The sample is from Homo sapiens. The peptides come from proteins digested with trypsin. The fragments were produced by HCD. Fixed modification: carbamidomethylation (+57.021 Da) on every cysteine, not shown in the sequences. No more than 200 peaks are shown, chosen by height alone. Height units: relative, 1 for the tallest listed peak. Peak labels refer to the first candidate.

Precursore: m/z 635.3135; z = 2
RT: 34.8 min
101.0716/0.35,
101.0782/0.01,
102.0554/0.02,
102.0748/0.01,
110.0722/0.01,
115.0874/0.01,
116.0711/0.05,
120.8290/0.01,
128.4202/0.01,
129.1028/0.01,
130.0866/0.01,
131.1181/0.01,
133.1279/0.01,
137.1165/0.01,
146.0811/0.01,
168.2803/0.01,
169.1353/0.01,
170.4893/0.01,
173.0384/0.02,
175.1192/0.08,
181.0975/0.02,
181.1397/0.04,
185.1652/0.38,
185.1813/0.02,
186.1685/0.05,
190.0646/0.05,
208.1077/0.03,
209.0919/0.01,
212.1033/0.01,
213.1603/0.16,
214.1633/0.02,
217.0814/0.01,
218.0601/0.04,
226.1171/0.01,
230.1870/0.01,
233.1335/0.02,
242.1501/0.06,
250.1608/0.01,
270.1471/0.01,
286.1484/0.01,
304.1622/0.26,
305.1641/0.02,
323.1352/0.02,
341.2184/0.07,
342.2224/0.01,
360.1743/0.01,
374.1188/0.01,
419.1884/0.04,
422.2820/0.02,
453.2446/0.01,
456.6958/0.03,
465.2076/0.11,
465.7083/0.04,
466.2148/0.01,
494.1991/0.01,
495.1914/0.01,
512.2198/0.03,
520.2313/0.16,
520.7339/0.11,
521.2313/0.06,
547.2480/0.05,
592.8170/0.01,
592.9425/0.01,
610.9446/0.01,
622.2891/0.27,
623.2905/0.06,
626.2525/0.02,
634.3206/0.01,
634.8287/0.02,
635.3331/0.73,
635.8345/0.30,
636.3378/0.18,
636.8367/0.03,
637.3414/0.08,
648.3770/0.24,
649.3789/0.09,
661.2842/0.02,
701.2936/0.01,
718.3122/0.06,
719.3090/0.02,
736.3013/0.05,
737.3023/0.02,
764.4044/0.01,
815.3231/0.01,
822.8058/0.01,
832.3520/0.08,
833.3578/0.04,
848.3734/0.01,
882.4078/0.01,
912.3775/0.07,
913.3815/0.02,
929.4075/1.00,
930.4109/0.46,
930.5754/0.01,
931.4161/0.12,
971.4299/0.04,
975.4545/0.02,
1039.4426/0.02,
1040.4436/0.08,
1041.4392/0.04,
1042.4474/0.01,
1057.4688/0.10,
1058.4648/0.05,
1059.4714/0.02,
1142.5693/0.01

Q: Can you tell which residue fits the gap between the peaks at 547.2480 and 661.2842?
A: It works out to 114.0362, which fits asparagine (N) (residue mass 114.0429).

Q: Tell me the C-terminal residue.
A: R, arginine.

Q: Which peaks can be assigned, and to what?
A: y1+ +R 175.1192; y2+ +E 304.1622; y3+ +D 419.1884; y4+ +Q 547.2480; y5+ +N 661.2842; y6+ +G 718.3122; y7+ +N 832.3520; y8+ +P 929.4075; y8++ 465.2076; y9+ +Q 1057.4688; b2+ +VI 213.1603; b3+ +Q 341.2184; y2-H2O+ 286.1484; y7-NH3+ 815.3231; y8-NH3+ 912.3775; y8-NH3++ 456.6958; y9-NH3+ 1040.4436; y9-H2O++ 520.2313; a2+ 185.1652; int PN 212.1033; int QP 226.1171; int IQ 242.1501; int IQPN 453.2446; int PNGNQD 626.2525; immonium Q 101.0716; immonium E 102.0554; immonium Q M+1 102.0748; a2+ M+1 186.1685; b2+ M+1 214.1633; y2+ M+1 305.1641; b3+ M+1 342.2224; y8++ M+1 465.7083; y9-H2O++ M+1 520.7339; y9-H2O++ M+2 521.2313; y6+ M+1 719.3090; y7+ M+1 833.3578; y8-NH3+ M+1 913.3815; y8+ M+1 930.4109; y8+ M+2 931.4161; y9-NH3+ M+1 1041.4392; y9-NH3+ M+2 1042.4474; y9+ M+1 1058.4648; y9+ M+2 1059.4714

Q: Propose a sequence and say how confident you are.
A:
1) VIQPNGNQDER	99%